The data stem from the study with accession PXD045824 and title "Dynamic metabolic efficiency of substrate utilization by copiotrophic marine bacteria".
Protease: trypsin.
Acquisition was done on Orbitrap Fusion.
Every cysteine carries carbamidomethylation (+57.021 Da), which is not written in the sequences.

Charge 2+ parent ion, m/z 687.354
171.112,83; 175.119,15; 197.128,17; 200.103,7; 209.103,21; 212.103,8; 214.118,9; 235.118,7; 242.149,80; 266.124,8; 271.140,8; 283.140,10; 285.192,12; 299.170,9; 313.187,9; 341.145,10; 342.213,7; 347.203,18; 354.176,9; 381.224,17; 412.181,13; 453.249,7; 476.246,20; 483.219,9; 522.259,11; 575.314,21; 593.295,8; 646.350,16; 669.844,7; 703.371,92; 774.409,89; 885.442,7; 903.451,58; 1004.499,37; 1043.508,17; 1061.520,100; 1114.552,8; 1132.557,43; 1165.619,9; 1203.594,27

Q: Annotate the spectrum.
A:
175.119 y1 +R
347.203 y3 +TA
476.246 y4 +E
575.314 y5 +V
646.350 y6 +A
703.371 y7 +G
774.409 y8 +A
903.451 y9 +E
1004.499 y10 +T
1061.520 y11 +G
1132.557 y12 +A
1203.594 y13 +A
171.112 b2 +VA
242.149 b3 +A
313.187 b4 +A
885.442 y9-H2O
1043.508 y11-H2O
522.259 y11-H2O++
1114.552 y12-H2O
593.295 y13-H2O++
453.249 b6-H2O
285.192 a4
200.103 internal AAG
214.118 internal AAA
271.140 internal AAAG
299.170 internal AGAV

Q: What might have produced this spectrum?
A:
1. VAAAGTEAGAVETAR | confident, 99%

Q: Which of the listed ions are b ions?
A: b2, b3 and b4.